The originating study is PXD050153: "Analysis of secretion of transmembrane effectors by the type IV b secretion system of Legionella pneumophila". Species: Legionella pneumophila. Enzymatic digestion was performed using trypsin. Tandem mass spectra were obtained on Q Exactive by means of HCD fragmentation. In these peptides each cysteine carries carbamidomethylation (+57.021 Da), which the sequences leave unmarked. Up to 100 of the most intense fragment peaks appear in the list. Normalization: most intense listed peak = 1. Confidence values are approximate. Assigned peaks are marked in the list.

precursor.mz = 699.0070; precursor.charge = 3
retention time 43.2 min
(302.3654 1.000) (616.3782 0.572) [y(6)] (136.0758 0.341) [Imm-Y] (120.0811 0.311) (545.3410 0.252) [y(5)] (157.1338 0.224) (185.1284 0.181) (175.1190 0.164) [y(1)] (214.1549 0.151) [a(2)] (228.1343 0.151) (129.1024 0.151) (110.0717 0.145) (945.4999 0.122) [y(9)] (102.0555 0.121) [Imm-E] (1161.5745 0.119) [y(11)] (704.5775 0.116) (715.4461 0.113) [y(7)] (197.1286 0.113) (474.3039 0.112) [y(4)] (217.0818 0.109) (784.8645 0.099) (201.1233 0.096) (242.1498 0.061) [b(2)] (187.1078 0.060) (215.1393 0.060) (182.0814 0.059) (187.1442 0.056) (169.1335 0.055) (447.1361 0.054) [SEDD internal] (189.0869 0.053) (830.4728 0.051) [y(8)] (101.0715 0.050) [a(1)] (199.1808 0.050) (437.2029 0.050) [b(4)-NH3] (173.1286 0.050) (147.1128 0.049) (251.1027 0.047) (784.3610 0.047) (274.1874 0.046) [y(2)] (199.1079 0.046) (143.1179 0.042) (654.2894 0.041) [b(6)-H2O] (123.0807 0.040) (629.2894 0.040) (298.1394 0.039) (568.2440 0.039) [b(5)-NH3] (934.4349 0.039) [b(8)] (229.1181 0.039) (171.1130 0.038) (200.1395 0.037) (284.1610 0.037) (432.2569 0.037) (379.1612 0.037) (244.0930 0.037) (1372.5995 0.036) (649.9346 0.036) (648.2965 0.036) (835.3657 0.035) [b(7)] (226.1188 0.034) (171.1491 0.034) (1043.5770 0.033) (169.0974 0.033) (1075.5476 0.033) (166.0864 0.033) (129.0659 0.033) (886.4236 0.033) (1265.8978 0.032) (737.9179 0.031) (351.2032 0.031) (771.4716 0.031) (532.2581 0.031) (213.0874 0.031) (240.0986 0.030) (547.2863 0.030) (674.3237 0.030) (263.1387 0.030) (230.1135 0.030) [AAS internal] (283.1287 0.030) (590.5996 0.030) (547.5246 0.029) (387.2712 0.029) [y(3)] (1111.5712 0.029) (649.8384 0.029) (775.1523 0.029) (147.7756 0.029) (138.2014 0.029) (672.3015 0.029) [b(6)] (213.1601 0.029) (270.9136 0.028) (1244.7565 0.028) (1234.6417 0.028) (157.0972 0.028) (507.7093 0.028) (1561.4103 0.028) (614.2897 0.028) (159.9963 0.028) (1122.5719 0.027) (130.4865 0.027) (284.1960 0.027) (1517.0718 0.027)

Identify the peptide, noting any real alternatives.
QLPDMSYVSEDDVAASLVR [secure, 99%]

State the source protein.
Succinate dehydrogenase flavoprotein subunit (sdhA, A0AAN5KTJ4), residues 426 to 444.